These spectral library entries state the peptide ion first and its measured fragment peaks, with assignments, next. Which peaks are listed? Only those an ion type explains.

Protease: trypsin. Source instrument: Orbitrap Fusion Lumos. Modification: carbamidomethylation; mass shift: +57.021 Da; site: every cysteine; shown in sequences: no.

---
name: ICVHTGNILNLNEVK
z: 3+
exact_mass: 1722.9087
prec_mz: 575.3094
mzs: [782.361, 716.392, 895.447, 867.444, 829.477, 602.349, 489.265, 699.361, 147.112, 471.219, 510.245, 754.362, 228.134, 246.181, 764.347, 244.092, 878.412, 357.177, 410.178, 611.296, 274.121, 200.139, 397.164, 342.177]
intensities: [100.0, 66.3, 46.1, 28.9, 23.9, 15.5, 15.3, 15.1, 13.3, 12.2, 12.0, 11.4, 10.8, 10.8, 9.1, 8.9, 7.4, 7.2, 6.1, 6.1, 5.7, 5.6, 5.0, 4.6]
assignment: ["b7", "y6", "b8", "a8", "y7", "y5", "y4", "y6-NH3", "y1", "internal-NLNE", "b4", "a7", "internal-NI", "y2", "b7-H2O", "internal-NE", "b8-NH3", "internal-LNE", "internal-HTGN", "b5", "b2", "internal-NI-CO", "internal-CVH", "internal-NLN"]
Probability correct: 0.99

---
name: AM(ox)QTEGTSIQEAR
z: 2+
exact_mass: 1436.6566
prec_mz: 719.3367
mzs: [861.437, 990.481, 1219.590, 1091.528, 804.419, 219.080, 175.119, 246.156, 503.253, 703.376, 375.196, 155.080, 201.124]
intensities: [100.0, 80.9, 72.0, 65.3, 34.5, 29.9, 29.2, 23.9, 20.6, 19.8, 16.1, 13.1, 11.9]
assignment: ["y8", "y9", "y11", "y10", "y7", "b2", "y1", "y2", "y4", "y6", "y3", "b2-CH4SO", "internal-SI"]
Probability correct: 0.99

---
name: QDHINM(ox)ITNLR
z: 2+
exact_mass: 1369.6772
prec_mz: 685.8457
mzs: [813.451, 926.538, 877.451, 1063.598, 364.125, 175.119, 381.151, 699.414, 990.536, 363.141, 676.838, 503.292, 616.376, 226.082, 591.249, 477.209, 288.203, 1242.628, 763.415, 402.246, 494.233, 476.222, 271.176, 738.280, 608.282]
intensities: [100.0, 53.3, 38.8, 36.8, 32.0, 22.8, 22.0, 20.0, 15.7, 15.3, 15.3, 15.1, 13.4, 7.7, 7.5, 6.5, 6.2, 5.2, 5.1, 4.3, 4.3, 3.8, 3.6, 2.9, 2.8]
assignment: ["y7-CH4SO", "y8-CH4SO", "y7", "y9-CH4SO", "b3-NH3", "y1", "b3", "y6-CH4SO", "y8", "b3-H2O", "p-H2O++", "y4", "y5", "b2-H2O", "b5-NH3", "b4-NH3", "y2", "y10", "y6", "y3", "b4", "b4-H2O", "y2-NH3", "b6-NH3", "b5"]
Probability correct: 0.99

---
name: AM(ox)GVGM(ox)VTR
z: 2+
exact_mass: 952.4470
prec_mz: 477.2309
mzs: [671.384, 735.380, 515.295, 579.292, 219.080, 155.082, 175.119, 818.416, 614.364, 276.101, 375.236, 678.363, 311.172, 212.103, 276.165, 522.273, 304.133, 259.142, 882.420, 458.273]
intensities: [100.0, 46.3, 36.2, 29.8, 13.6, 12.5, 10.1, 9.3, 8.7, 8.6, 6.0, 4.9, 3.9, 3.8, 3.8, 3.4, 3.0, 2.9, 2.8, 1.9]
assignment: ["y7-CH4SO", "y7", "y5-CH4SO", "y5", "b2", "b2-CH4SO", "y1", "y8-CH4SO", "y6-CH4SO", "b3", "y3", "y6", "b4-CH4SO", "b3-CH4SO", "y2", "y4", "internal-M(ox)GV", "y2-NH3", "y8", "y4-CH4SO"]
Probability correct: 0.99

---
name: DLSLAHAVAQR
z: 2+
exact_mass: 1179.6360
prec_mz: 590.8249
mzs: [681.380, 752.420, 201.124, 952.533, 544.322, 316.151, 298.140, 229.119, 473.284, 175.119, 865.504, 374.216, 411.225]
intensities: [100.0, 92.9, 54.6, 52.4, 50.4, 43.5, 24.3, 23.9, 18.8, 14.7, 10.6, 9.3, 8.4]
assignment: ["y6", "y7", "a2", "y9", "y5", "b3", "b3-H2O", "b2", "y4", "y1", "y8", "y3", "b4-H2O"]
Probability correct: 0.99